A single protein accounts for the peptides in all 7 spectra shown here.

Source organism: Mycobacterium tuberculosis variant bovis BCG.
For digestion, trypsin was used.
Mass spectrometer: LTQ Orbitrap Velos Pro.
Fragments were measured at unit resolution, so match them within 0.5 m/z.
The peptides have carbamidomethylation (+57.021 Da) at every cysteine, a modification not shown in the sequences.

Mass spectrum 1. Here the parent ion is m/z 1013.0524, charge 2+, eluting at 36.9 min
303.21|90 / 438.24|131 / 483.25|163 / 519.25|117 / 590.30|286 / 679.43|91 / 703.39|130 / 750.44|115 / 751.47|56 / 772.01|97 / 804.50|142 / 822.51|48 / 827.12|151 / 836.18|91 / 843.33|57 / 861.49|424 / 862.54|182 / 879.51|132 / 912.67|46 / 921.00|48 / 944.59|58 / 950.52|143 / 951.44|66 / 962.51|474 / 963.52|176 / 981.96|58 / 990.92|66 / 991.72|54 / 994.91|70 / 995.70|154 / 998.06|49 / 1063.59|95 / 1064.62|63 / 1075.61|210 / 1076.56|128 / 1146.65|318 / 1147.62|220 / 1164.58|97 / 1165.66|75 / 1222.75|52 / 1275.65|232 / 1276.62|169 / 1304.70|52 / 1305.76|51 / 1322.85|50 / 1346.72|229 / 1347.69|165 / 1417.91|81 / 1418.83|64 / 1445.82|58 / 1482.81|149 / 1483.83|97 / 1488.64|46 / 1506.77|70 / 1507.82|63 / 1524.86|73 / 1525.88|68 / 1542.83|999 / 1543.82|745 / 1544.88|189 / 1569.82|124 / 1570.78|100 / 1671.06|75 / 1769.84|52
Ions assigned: 303.21 is y2 +QR; 519.25 is y4 +TD; 590.30 is y5 +A; 703.39 is y6 +I; 804.50 is y7 +T; 861.49 is y8 +G; 962.51 is y9 +T; 1075.61 is y10 +L; 1146.65 is y11 +A; 1275.65 is y12 +E; 1346.72 is y13 +A; 1445.82 is y14 +V; 1542.83 is y15 +P; 772.01 is y15++; 836.18 is y16++ +Q; 921.00 is y18++ +GL; 483.25 is b5; 679.43 is b7 +PV; 750.44 is b8 +A; 879.51 is b9 +E; 950.52 is b10 +A; 1063.59 is b11 +L; 1164.58 is b12 +T; 1322.85 is b14 +GT; 1506.77 is b16 +IA; 944.59 is y9-H2O; 1524.86 is y15-H2O; 827.12 is y16-H2O++; 1304.70 is b14-H2O; 1417.91 is b15-H2O; 751.47 is b8 isotope; 951.44 is b10 isotope; 963.52 is y9 isotope; 1064.62 is b11 isotope; 1076.56 is y10 isotope; 1165.66 is b12 isotope; 1276.62 is y12 isotope; 1347.69 is y13 isotope; 1507.82 is b16 isotope; 1543.82 is y15 isotope
Top hit: LAGLQPVAEALTGTIATDQR
Confidence in the match: almost certain

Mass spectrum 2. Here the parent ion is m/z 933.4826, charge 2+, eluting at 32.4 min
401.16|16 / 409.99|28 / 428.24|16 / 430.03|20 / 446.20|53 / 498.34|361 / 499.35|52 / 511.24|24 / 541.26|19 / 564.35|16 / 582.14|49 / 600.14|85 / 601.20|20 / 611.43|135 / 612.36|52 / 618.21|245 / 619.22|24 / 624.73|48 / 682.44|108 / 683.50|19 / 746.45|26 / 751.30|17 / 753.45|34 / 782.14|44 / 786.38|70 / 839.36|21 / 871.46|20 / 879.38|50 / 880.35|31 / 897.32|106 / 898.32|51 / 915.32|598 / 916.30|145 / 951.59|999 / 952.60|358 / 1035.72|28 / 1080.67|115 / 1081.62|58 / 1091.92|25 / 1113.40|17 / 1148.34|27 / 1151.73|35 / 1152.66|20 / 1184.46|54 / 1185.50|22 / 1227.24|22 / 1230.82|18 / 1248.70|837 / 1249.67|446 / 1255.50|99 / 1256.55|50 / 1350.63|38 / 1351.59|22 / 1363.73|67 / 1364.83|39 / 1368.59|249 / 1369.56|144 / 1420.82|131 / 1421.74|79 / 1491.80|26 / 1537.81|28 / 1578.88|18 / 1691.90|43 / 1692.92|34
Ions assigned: 498.34 is y4; 611.43 is y5 +L; 682.44 is y6 +A; 753.45 is y7 +A; 951.59 is y9 +PT; 1080.67 is y10 +E; 1151.73 is y11 +A; 1248.70 is y12 +P; 1363.73 is y13 +D; 1420.82 is y14 +G; 1491.80 is y15 +A; 746.45 is y15++; 782.14 is y16++ +A; 839.36 is y17++ +D; 446.20 is b5; 618.21 is b7 +GD; 786.38 is b9 +PA; 915.32 is b10 +E; 1113.40 is b12 +PT; 1184.46 is b13 +A; 1255.50 is b14 +A; 1368.59 is b15 +L; 1691.90 is b18 +PII; 428.24 is b5-H2O; 600.14 is b7-H2O; 897.32 is b10-H2O; 1350.63 is b15-H2O; 499.35 is y4 isotope; 612.36 is y5 isotope; 619.22 is b7 isotope; 683.50 is y6 isotope; 898.32 is b10-H2O isotope; 916.30 is b10 isotope; 952.60 is y9 isotope; 1081.62 is y10 isotope; 1152.66 is y11 isotope; 1185.50 is b13 isotope; 1249.67 is y12 isotope; 1256.55 is b14 isotope; 1364.83 is y13 isotope; 1369.56 is b15 isotope; 1421.74 is y14 isotope; 1692.92 is b18 isotope
Top hit: STDAAGDPAEPTAALPIIR
Confidence in the match: almost certain

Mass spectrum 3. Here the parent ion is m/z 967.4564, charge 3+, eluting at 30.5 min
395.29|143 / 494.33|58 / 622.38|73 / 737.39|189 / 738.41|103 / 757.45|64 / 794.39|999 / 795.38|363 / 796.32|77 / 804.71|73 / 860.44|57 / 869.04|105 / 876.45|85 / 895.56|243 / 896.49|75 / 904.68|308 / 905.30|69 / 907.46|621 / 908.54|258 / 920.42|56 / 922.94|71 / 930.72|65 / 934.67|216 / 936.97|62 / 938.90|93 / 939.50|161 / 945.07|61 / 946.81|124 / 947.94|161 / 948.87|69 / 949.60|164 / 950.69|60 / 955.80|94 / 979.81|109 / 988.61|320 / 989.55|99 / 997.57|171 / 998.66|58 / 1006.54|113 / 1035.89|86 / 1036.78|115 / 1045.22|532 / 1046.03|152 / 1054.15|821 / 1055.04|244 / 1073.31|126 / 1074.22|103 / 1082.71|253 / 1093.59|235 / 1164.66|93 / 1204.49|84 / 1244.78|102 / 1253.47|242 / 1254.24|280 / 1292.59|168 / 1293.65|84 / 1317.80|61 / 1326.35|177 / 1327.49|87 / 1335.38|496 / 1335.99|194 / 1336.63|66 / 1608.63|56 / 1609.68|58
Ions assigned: 395.29 is y3 +YGR; 494.33 is y4 +V; 622.38 is y5 +Q; 737.39 is y6 +D; 794.39 is y7 +G; 907.46 is y8 +L; 1006.54 is y9 +V; 1093.59 is y10 +S; 1164.66 is y11 +A; 1292.59 is y12 +Q; 757.45 is b7; 920.42 is b8 +Y; 1608.63 is b15; 804.71 is b15++; 869.04 is b16++ +Q; 904.68 is b17++ +A; 947.94 is b18++ +S; 997.57 is b19++ +V; 1054.15 is b20++ +L; 1082.71 is b21++ +G; 1204.49 is b23++ +DQ; 1253.47 is b24++ +V; 1335.38 is b25++ +Y; 895.56 is b17-H2O++; 938.90 is b18-H2O++; 988.61 is b19-H2O++; 1045.22 is b20-H2O++; 1244.78 is b24-H2O++; 1326.35 is b25-H2O++; 738.41 is y6 isotope; 795.38 is y7 isotope; 908.54 is y8 isotope; 1293.65 is y12 isotope; 1609.68 is b15 isotope
Top hit: HVTQSGFYDDGSQSVQASVLGDQVYGR
Confidence in the match: almost certain

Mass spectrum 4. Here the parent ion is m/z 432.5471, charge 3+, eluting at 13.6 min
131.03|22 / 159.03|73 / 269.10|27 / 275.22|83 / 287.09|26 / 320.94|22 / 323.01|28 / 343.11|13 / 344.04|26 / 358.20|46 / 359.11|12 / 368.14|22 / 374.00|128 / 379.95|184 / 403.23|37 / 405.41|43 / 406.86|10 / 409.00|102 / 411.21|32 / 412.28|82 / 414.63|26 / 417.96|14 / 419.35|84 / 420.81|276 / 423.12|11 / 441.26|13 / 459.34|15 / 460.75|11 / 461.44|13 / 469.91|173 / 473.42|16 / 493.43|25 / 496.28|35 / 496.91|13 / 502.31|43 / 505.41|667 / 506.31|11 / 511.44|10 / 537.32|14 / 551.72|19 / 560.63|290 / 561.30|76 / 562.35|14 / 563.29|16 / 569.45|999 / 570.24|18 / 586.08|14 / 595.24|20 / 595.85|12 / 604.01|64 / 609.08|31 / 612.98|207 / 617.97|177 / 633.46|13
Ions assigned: 275.22 is y2 +KK; 419.35 is y8++; 469.91 is y9++ +T; 505.41 is y10++ +A; 569.45 is y11++ +Q; 379.95 is y11+++; 612.98 is y12++ +S; 159.03 is b2 +AS; 287.09 is b3 +Q; 358.20 is b4 +A; 269.10 is b3-H2O; 502.31 is b11-H2O++; 131.03 is a2; 409.00 is y12+++ or b9-H2O++; 560.63 is y11-H2O++ or y11-NH3++; 359.11 is b4 isotope
Top hit: ASQATGM(ox)ATADKK
Confidence in the match: almost certain

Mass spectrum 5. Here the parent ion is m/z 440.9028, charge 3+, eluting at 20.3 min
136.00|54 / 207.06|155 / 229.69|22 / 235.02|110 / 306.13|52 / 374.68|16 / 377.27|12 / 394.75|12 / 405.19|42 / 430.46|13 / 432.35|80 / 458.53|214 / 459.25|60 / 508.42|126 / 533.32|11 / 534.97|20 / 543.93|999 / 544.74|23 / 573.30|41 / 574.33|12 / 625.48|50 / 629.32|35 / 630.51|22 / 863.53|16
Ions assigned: 229.69 is y4++; 573.30 is y5 +D; 508.42 is y10++; 543.93 is y11++ +A; 625.48 is y12++ +Y; 235.02 is b2 +AY; 306.13 is b3 +A; 405.19 is b4 +V; 533.32 is b6 +GA; 863.53 is b9 +SKD; 432.35 is b9++; 534.97 is y11-H2O++; 207.06 is a2; 458.53 is y9++ or y4; 136.00 is immonium Y; 574.33 is y5 isotope
Top hit: AYAVGASKDPSVR
Confidence in the match: almost certain

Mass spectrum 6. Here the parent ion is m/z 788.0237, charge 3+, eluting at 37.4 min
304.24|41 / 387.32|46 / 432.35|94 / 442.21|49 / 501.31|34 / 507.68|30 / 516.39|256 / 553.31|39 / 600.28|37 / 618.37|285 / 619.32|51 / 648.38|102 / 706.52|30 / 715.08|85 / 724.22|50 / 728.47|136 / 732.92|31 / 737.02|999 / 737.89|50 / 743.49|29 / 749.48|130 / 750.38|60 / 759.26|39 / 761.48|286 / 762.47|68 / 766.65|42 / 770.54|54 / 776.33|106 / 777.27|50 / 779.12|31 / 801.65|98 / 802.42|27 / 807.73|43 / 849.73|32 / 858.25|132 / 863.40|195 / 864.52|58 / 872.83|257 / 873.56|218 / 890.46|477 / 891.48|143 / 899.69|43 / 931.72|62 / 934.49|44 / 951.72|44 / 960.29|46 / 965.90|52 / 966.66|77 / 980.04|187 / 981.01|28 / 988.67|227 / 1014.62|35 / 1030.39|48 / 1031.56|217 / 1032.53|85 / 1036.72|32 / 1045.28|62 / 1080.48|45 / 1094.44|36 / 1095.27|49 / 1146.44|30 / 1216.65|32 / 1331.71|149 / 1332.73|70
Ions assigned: 304.24 is y2 +ER; 432.35 is y3 +Q; 618.37 is y4 +W; 749.48 is y5 +M; 863.40 is y6 +N; 934.49 is y7 +A; 1031.56 is y8 +P; 516.39 is y8++; 737.02 is y12++; 801.65 is y13++ +E; 858.25 is y14++ +I; 931.72 is y15++ +F; 960.29 is y16++ +G; 988.67 is y17++ +G; 1045.28 is y18++ +I; 1080.48 is y19++ +A; 387.32 is b4; 501.31 is b6 +GG; 648.38 is b7 +F; 761.48 is b8 +I; 890.46 is b9 +E; 1216.65 is b12 +PDN; 1331.71 is b13 +D; 715.08 is b14++ +P; 872.83 is b17++ +ANM; 743.49 is b8-H2O; 619.32 is y4 isotope; 762.47 is b8 isotope; 864.52 is y6 isotope; 891.48 is b9 isotope; 1032.53 is y8 isotope; 1332.73 is b13 isotope
Top hit: AMAIGGFIEPDNDPANMWQER
Confidence in the match: almost certain

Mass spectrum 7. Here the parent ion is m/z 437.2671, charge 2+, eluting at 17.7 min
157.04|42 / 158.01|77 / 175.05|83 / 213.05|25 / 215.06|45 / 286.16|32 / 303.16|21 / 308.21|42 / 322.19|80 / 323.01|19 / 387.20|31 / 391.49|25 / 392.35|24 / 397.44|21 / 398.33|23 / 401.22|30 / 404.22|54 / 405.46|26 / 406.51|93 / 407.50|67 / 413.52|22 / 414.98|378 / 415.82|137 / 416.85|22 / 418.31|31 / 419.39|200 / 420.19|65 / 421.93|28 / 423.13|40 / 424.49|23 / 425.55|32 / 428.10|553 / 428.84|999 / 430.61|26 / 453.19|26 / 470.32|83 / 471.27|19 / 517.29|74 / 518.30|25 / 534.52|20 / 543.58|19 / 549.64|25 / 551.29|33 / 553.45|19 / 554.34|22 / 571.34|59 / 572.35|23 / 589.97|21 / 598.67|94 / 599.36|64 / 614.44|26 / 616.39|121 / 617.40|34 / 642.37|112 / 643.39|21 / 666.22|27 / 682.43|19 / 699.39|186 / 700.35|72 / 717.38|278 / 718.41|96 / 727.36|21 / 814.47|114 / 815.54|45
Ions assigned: 175.05 is y1 +R; 303.16 is y3 +AG; 404.22 is y4 +T; 517.29 is y5 +I; 616.39 is y6 +V; 717.38 is y7 +T; 470.32 is b4; 571.34 is b5 +T; 642.37 is b6 +A; 699.39 is b7 +G; 157.04 is y1-H2O; 215.06 is y2-NH3; 387.20 is y4-NH3; 599.36 is y6-NH3; 453.19 is b4-NH3; 554.34 is b5-NH3; 682.43 is b7-NH3; 428.10 is precursor-H2O++; 471.27 is b4 isotope; 518.30 is y5 isotope; 572.35 is b5 isotope; 617.40 is y6 isotope; 643.39 is b6 isotope; 718.41 is y7 isotope
Top hit: RTVITAGR
Confidence in the match: almost certain

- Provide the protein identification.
  Trehalose monomycolate exporter MmpL3 (mmpL3, P9WJV5).

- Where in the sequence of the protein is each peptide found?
  HVTQSGFYDDGSQSVQASVLGDQVYGR (37-63), ASQATGMATADKK (114-126), LAGLQPVAEALTGTIATDQR (163-182), RTVITAGR (276-283), AMAIGGFIEPDNDPANMWQER (476-496), AYAVGASKDPSVR (497-509), STDAAGDPAEPTAALPIIR (882-900).

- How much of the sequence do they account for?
  In residues: 121 of 944, or 13%.